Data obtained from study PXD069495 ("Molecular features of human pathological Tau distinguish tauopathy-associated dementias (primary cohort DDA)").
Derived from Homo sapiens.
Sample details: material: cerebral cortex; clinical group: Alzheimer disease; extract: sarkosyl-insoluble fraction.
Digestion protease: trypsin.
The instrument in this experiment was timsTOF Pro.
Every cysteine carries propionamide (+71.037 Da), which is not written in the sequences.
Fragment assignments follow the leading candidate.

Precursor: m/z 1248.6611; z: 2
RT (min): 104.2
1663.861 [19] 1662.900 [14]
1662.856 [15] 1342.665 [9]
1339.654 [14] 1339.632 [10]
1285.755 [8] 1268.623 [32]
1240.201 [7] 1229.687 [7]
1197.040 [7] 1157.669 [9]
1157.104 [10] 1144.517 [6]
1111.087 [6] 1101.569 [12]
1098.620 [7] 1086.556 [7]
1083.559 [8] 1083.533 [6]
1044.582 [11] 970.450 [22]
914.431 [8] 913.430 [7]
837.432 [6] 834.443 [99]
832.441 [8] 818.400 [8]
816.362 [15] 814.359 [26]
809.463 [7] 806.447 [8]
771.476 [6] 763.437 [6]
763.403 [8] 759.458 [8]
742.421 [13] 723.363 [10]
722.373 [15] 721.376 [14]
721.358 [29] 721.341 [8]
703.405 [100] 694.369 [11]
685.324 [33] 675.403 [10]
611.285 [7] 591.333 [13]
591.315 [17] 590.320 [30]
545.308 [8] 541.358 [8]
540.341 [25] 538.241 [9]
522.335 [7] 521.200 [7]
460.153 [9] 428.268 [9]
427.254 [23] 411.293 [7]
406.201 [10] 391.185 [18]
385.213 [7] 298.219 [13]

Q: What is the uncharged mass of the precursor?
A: Take the m/z, subtract 1.00728, multiply what remains by 2, and you get 2495.308 Da.

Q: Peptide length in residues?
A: Residue count: 22.

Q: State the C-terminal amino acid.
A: The residue is lysine (K).

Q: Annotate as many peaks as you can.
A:
ion	m/z
y3	391.19
y4	538.24
y5	685.32
y6	814.36
y7	913.43
y8	970.45
y9	1083.53
y11	1268.62
y12	1339.65
y15	1662.86
b4	411.29
b5	540.34
b6	703.41
b7	834.44
b9	1044.58
b10	1157.67
b5-H2O	522.34
a7	806.45
internal AIIE	427.25
y7 isotope	914.43
y15 isotope	1663.86

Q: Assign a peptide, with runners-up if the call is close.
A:
1) LAIIEYMPLLAGQLGVEFFDEK: 0.99